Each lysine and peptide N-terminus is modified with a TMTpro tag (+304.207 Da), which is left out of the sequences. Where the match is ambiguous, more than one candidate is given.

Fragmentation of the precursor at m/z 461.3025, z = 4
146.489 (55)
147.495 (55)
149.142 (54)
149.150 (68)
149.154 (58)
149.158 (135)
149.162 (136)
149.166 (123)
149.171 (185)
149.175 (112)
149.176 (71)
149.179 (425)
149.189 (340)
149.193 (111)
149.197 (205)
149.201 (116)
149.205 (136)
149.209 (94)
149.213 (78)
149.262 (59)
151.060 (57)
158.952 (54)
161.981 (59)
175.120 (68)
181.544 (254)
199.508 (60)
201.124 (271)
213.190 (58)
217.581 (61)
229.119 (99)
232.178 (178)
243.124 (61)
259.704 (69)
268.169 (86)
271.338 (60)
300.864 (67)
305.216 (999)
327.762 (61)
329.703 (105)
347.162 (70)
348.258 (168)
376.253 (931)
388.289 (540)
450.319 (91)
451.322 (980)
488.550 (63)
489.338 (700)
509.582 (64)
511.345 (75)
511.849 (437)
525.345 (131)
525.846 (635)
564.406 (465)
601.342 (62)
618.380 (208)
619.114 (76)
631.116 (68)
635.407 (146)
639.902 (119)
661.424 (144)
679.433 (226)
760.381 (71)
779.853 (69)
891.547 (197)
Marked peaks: 305.216 = cleaved tag, 451.322 = y1, 376.253 = b1, 489.338 = b2, 525.846 = b4^2, 564.406 = y2, 679.433 = y3, 618.380 = b3, 348.258 = a1, 661.424 = y3-H2O, 639.902 = b6^2
Leading candidate: ALEKIDLK - very strong
Modified residues: only the fixed ones
Elemental formula: C66[13C]21H151N13[15N]6O22
Theoretical neutral mass: 1841.1808 Da
Matched intensity: 46%
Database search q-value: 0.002
Protein's organism: Mus musculus

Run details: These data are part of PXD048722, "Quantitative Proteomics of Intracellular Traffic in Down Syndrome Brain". Organism(s): Mus musculus. Sample details: strain: Ts65Dn x B6C3F1 offspring; material: cerebral cortex synaptic fraction; extract: Triton-insoluble synaptic fraction. Cleavage enzyme: trypsin. Analysis was carried out on Orbitrap Fusion.